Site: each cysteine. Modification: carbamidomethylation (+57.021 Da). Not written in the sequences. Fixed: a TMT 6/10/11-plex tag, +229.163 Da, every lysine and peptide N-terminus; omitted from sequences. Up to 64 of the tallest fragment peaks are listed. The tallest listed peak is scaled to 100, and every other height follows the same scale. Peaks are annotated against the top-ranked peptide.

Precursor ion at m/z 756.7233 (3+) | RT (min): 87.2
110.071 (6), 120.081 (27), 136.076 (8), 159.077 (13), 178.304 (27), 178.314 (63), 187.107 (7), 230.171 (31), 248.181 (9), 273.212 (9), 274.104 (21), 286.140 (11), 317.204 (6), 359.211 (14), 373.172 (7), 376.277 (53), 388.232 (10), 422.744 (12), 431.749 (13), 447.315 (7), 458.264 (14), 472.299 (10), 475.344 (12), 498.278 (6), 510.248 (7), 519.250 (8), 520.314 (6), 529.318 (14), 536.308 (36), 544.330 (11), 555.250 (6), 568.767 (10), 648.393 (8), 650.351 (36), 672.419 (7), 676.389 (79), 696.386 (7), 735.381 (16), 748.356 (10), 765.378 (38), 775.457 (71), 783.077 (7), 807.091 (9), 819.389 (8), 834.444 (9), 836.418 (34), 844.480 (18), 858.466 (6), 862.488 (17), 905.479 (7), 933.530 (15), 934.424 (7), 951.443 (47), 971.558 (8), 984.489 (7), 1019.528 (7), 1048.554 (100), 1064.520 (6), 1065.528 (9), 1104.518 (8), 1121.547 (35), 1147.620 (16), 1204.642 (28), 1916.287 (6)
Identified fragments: y1+ +K = 376.28 | y2+ +C = 536.31 | y3+ +N = 650.35 | y4+ +D = 765.38 | y5+ +A = 836.42 | y6+ +D = 951.44 | y7+ +L = 1064.52 | y8+ +G = 1121.55 | b1+ +E = 359.21 | b2+ +I = 472.30 | b3+ +G = 529.32 | b4+ +F = 676.39 | b5+ +V = 775.46 | b6+ +S = 862.49 | b7+ +A = 933.53 | b8+ +D = 1048.55 | b9+ +V = 1147.62 | b10+ +G = 1204.64 | y4-NH3+ = 748.36 | y5-NH3+ = 819.39 | y6-NH3+ = 934.42 | y8-NH3+ = 1104.52 | b6-H2O+ = 844.48 | a4+ = 648.39 | internal SA = 159.08 | internal VS = 187.11 | internal SAD = 274.10 | internal ADV = 286.14 | internal VSAD = 373.17 | F immonium = 120.08 | intact tag = 230.17
Best candidate: EIGFVSADVGLDADNCK - 0.99
Modifications: only the fixed ones
Formula: C92[13C]8H160N22[15N]2O33S
Precursor error: -1.3 ppm
Bonds covered: 16 of 16
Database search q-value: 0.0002
Species: Arabidopsis thaliana
Neutral mass: 2267.148 Da
Stretches of unproven order: none

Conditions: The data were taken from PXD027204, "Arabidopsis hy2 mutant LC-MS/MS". The sample analysed here came from Arabidopsis thaliana. The sample: strain: Col-4; material: seedlings; genotype: wild type; medium: half-strength Murashige and Skoog, 1% sucrose, agar; fraction: 5. Protease for the digest: trypsin. Acquired on Orbitrap Fusion Lumos with HCD.